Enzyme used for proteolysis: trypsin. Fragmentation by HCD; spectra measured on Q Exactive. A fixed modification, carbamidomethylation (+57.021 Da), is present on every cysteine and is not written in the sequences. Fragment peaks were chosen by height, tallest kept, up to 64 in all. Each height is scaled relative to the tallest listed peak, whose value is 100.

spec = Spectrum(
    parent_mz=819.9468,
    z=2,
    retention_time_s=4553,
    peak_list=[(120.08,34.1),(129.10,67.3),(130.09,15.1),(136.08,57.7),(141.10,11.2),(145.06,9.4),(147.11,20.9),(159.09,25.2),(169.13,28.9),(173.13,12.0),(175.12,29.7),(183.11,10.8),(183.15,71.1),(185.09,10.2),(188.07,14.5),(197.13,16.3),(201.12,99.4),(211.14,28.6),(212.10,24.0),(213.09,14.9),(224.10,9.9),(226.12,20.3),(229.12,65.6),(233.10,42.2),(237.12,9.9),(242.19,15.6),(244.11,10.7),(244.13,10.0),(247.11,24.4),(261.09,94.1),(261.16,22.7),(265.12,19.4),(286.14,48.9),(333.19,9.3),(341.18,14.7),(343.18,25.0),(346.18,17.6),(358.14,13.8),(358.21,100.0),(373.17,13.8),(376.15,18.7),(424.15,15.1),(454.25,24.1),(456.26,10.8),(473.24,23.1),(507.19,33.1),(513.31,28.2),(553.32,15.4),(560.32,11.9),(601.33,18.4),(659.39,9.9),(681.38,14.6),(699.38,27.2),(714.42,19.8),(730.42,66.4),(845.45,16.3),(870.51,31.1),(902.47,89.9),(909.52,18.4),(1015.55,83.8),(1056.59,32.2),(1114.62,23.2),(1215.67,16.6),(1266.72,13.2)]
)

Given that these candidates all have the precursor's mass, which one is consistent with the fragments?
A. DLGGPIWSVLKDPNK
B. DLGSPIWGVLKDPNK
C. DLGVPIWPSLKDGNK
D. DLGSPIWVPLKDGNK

B, that is, DLGSPIWGVLKDPNK.

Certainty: high, 99%
Explained peaks: 147.11 -> y1, 261.16 -> y2, 358.21 -> y3, 473.24 -> y4, 601.33 -> y5, 714.42 -> y6, 870.51 -> y8, 1056.59 -> y9, 1266.72 -> y11, 229.12 -> b2, 286.14 -> b3, 373.17 -> b4, 129.10 -> y1-H2O, 130.09 -> y1-NH3, 244.13 -> y2-NH3, 341.18 -> y3-NH3, 201.12 -> a2, 343.18 -> int(WGV), 454.25 -> int(PIWG), 456.26 -> int(IWGV), 159.09 -> imm(W)